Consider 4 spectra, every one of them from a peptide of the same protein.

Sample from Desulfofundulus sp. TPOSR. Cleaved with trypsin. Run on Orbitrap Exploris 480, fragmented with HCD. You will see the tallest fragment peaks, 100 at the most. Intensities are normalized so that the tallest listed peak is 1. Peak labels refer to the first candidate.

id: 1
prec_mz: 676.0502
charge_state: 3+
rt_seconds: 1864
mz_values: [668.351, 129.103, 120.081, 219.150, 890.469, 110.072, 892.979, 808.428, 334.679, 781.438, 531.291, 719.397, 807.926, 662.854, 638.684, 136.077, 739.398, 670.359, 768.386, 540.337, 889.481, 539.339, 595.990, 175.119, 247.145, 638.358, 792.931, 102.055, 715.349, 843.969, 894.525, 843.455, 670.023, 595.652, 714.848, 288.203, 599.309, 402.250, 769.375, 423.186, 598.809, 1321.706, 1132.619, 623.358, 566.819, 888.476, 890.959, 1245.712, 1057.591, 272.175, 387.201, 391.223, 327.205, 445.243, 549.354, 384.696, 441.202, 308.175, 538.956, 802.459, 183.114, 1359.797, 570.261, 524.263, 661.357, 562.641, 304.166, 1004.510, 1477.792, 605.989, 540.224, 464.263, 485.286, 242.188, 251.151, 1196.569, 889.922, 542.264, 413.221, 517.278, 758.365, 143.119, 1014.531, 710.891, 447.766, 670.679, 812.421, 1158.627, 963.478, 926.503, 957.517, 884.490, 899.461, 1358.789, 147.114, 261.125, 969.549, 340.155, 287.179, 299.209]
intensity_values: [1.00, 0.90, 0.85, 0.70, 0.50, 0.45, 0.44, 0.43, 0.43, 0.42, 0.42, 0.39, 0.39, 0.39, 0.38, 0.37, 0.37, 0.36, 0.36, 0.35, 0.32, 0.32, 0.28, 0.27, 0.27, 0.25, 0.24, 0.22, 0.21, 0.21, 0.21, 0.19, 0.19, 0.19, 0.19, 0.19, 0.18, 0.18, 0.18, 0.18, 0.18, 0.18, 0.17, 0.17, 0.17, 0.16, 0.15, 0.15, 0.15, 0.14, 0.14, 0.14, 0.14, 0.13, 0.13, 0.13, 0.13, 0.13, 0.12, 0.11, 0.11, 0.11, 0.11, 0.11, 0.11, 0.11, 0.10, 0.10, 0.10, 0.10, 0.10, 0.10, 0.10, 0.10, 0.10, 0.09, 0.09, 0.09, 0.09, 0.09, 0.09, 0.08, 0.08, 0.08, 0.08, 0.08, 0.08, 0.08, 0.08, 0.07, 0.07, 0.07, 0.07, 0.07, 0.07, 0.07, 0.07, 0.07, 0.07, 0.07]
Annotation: 175.119 is y1 +R, 402.250 is y3 +VQ, 531.291 is y4 +E, 668.351 is y5 +H, 334.679 is y5++, 781.438 is y6 +L, 391.223 is y6++, 894.525 is y7 +L, 447.766 is y7++, 1057.591 is y8 +Y, 1158.627 is y9 +T, 1321.706 is y10 +Y, 661.357 is y10++, 710.891 is y11++ +V, 1477.792 is y12 +G, 739.398 is y12++, 807.926 is y13++ +H, 892.979 is y15++ +GL, 595.652 is y15+++, 638.358 is y16+++ +K, 242.188 is b2 +IK, 299.209 is b3 +G, 549.354 is b5 +LH, 969.549 is b9, 485.286 is b9++, 1132.619 is b10 +Y, 566.819 is b10++, 1245.712 is b11 +L, 623.358 is b11++, 1358.789 is b12 +L, 926.503 is b16++, 308.175 is internal-GLH, 102.055 is imm. E, 110.072 is imm. H, 136.077 is imm. Y, 595.990 is y15+++ M+1, 808.428 is y13++ M+1, 1359.797 is b12 M+1
Sequence: IKGLHGVYTYLLHEVQR (secure)
Further peaks fit a co-eluting peptide: FVGVGEKLDALEPFHPDR, 3+, precursor 676.02. Ions: 247.145 is b2, 304.166 is b3, 387.201 is y3, 524.263 is y4, 768.386 is y6

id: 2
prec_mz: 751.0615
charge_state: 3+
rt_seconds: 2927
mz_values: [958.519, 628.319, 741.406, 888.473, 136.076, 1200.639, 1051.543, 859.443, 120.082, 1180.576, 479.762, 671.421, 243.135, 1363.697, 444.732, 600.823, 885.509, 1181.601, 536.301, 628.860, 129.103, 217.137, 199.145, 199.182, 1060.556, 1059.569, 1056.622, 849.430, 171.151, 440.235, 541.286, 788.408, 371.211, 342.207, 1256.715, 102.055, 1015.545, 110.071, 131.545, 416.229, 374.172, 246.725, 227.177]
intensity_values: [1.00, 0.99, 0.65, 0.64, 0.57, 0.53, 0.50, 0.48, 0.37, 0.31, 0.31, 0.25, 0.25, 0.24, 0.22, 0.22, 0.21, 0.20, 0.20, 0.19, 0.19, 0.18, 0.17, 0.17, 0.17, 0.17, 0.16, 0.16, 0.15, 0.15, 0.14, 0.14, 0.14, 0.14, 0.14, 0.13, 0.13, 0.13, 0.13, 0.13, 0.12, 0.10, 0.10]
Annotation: 440.235 is y4, 541.286 is y5 +T, 628.319 is y6 +S, 741.406 is y7 +I, 371.211 is y7++, 888.473 is y8 +F, 444.732 is y8++, 1051.543 is y9 +Y, 1180.576 is y10 +E, 788.408 is b7, 859.443 is b8 +A, 958.519 is b9 +V, 479.762 is b9++, 536.301 is b10++ +L, 1200.639 is b11 +E, 600.823 is b11++, 1363.697 is b12 +Y, 243.135 is internal-LE, 102.055 is imm. E, 110.071 is imm. H, 120.082 is imm. F, 136.076 is imm. Y
Sequence: ANFREGLAVLEYFISTHGAR (secure)

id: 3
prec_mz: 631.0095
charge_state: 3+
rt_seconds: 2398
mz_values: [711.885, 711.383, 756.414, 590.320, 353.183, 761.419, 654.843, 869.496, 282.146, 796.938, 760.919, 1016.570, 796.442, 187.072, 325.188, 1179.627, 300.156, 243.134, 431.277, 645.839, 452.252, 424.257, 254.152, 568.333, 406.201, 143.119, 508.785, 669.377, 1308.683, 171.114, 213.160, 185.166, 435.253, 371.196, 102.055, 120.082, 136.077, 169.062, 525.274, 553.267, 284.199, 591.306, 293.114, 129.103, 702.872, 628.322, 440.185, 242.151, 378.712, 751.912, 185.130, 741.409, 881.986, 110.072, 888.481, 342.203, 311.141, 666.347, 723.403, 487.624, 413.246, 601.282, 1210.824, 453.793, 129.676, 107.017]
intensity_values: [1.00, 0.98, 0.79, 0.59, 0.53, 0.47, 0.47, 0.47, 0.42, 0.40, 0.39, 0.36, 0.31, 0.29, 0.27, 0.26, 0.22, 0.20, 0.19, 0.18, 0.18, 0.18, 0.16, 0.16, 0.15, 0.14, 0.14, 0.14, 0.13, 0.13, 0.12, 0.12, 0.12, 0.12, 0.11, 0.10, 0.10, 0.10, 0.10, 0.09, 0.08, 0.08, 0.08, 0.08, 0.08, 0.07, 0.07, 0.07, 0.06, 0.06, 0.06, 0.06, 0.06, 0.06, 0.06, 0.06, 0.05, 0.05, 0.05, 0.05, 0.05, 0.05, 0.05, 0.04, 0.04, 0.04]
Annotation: 431.277 is y4, 568.333 is y5 +H, 669.377 is y6 +T, 756.414 is y7 +S, 378.712 is y7++, 869.496 is y8 +I, 435.253 is y8++, 1016.570 is y9 +F, 508.785 is y9++, 1179.627 is y10 +Y, 590.320 is y10++, 1308.683 is y11 +E, 654.843 is y11++, 711.383 is y12++ +L, 760.919 is y13++ +V, 796.442 is y14++ +A, 187.072 is b2 +EG, 300.156 is b3 +L, 371.196 is b4 +A, 129.103 is y1-H2O, 645.839 is y11-H2O++, 702.872 is y12-NH3++, 751.912 is y13-H2O++, 169.062 is b2-H2O, 282.146 is b3-H2O, 353.183 is b4-H2O, 452.252 is b5-H2O, 102.055 is a1, 143.119 is internal-GL-CO, 171.114 is internal-GL, 185.130 is internal-LA, 185.166 is internal-VL-CO, 213.160 is internal-VL, 242.151 is internal-GLA, 243.134 is internal-LE, 284.199 is internal-LAV, 293.114 is internal-EY, 311.141 is internal-YF, 342.203 is internal-VLE, 406.201 is internal-LEY, 440.185 is internal-EYF, 553.267 is internal-LEYF, 110.072 is imm. H, 120.082 is imm. F, 136.077 is imm. Y, 711.885 is y12++ M+1, 761.419 is y13++ M+1, 796.938 is y14++ M+1
Sequence: EGLAVLEYFISTHGARK (secure)

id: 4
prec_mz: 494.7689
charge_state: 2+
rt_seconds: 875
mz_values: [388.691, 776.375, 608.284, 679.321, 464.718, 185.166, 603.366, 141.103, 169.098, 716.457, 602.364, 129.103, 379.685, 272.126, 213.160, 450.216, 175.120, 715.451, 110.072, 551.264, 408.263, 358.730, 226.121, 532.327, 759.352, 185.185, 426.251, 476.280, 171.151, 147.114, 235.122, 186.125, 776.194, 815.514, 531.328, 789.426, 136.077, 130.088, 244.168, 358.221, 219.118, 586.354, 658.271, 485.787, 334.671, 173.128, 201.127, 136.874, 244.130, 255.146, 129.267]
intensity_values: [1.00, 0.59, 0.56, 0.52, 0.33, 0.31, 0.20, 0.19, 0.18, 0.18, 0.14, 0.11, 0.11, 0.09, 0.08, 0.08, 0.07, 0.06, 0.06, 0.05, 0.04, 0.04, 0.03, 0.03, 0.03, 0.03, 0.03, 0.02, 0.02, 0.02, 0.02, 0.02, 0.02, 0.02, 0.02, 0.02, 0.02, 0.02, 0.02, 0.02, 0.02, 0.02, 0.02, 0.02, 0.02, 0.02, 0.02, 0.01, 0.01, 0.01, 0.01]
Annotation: 175.120 is y1 +R, 450.216 is y4 +GMS, 551.264 is y5 +T, 608.284 is y6 +G, 679.321 is y7 +A, 776.375 is y8 +P, 388.691 is y8++, 213.160 is b2 +LV, 759.352 is y8-NH3, 379.685 is y8-H2O++, 185.166 is a2, 141.103 is internal-PA-CO, 169.098 is internal-PA, 226.121 is internal-PAG
Sequence: LVPAGTGMSR (secure)

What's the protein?
DNA-directed RNA polymerase subunit beta' (rpoC, A0A1M6LZ86, Desulfofundulus thermosubterraneus).

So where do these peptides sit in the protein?
ANFREGLAVLEYFISTHGAR (721-740), EGLAVLEYFISTHGARK (725-741), IKGLHGVYTYLLHEVQR (992-1008), LVPAGTGMSR (1125-1134).

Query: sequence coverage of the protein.
They cover 4% of the protein, 48 of its 1169 residues.